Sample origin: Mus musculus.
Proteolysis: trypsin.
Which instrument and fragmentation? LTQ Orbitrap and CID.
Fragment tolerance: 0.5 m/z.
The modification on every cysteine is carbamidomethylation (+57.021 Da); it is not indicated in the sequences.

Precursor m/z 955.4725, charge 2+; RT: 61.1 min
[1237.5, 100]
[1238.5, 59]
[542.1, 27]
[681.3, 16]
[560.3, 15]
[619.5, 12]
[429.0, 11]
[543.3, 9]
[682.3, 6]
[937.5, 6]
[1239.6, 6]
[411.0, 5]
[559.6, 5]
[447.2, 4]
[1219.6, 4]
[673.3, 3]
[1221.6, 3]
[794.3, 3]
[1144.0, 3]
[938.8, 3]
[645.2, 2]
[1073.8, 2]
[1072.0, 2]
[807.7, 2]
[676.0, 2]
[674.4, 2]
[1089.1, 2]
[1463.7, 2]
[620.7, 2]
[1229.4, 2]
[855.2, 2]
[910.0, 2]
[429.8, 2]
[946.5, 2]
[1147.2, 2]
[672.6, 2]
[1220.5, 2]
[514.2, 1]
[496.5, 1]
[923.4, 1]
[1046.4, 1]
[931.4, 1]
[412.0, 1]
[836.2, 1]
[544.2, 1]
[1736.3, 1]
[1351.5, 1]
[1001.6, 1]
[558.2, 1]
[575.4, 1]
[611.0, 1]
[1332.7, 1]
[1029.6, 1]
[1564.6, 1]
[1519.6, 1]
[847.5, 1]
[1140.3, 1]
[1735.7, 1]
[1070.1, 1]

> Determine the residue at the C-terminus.
Arginine (R)

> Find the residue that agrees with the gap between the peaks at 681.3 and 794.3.
The match is leucine or isoleucine (L/I): gap 113.0, residue mass 113.1.

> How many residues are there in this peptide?
Number of residues: 16.

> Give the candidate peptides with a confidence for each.
[Gln->pyro-Glu]-QFSTLIPWCLPHTGNR - 0.99

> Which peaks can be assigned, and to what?
- y10, 1237.5
- y10 iso1, 1238.5
- b5-H2O, 542.1
- y6, 681.3
- b5, 560.3
- y10^2, 619.5
- b4-H2O, 429.0
- y6 iso1, 682.3
- y8-NH3, 937.5
- y10-H2O, 1219.6
- b6, 673.3
- y7, 794.3
- a6, 645.2
- y11^2, 676.0
- b6 iso1, 674.4

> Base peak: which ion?
m/z 1237.5: y10, the last 10 residues (PWCLPHTGNR), charge 1+.

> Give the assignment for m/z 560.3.
The peak at m/z 560.3 is assigned to b5, which represents the first 5 residues (QFSTL), charge 1+.

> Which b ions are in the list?
b5 and b6.